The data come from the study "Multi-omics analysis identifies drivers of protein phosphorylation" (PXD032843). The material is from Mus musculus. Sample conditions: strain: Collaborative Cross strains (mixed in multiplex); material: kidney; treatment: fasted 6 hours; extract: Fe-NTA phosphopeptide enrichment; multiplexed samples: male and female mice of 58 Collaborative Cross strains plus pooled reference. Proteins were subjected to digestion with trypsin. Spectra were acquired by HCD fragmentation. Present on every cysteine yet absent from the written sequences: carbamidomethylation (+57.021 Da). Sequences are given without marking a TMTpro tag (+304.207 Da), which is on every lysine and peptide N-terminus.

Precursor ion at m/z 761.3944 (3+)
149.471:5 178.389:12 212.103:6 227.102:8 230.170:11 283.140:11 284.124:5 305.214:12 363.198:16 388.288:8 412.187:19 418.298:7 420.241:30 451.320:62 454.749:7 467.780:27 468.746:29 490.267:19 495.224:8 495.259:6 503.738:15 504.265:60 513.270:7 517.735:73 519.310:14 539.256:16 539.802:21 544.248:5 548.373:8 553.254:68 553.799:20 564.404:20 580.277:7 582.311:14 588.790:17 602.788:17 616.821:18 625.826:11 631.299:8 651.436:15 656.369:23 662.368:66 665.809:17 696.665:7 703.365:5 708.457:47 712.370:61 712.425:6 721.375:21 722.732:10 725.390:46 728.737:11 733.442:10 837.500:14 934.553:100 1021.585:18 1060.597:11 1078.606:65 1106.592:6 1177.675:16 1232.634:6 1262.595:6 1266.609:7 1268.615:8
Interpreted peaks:
y1 +K: 451.320
y2 +L: 564.404
y3 +S: 651.436
y4 +G: 708.457
y5 +E: 837.500
y6 +P: 934.553
y6 2+: 467.780
y7 +S: 1021.585
y8 +G: 1078.606
y8 2+: 539.802
y9 +V: 1177.675
b1 +D: 420.241
b2 +V: 519.310
b3 +H: 656.369
b4 2+ +S[+79.9663]: 412.187
b6 2+ +PN: 517.735
b7 2+ +A: 553.254
b8 2+ +V: 602.788
b9 2+ +G: 631.299
y8-H2O: 1060.597
b4-H3PO4: 725.390
b4-H3PO4 2+: 363.198
b6-H3PO4 2+: 468.746
b7-H3PO4 2+: 504.265
b7-H2O 2+: 544.248
b8-H3PO4: 1106.592
b8-H3PO4 2+: 553.799
b9-H3PO4 2+: 582.311
b10-H3PO4 2+: 625.826
b10-H2O 2+: 665.809
prec-H3PO4 3+: 728.737
internal PN: 212.103
internal PE: 227.102
internal PNA: 283.140
internal PEG: 284.124
cleaved tag: 305.214
Interpretation: DVHS[+79.9663]PNAVGSPEGSLK
Estimated probability: 99%
Could also be: nothing close
Mods: phosphorylation on S4
Formula: C83[13C]14H159N22[15N]4O34P
Theoretical neutral mass: 2281.1601 Da
Error: +0.6 ppm
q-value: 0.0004
Residues the ladder does not order: P5-N6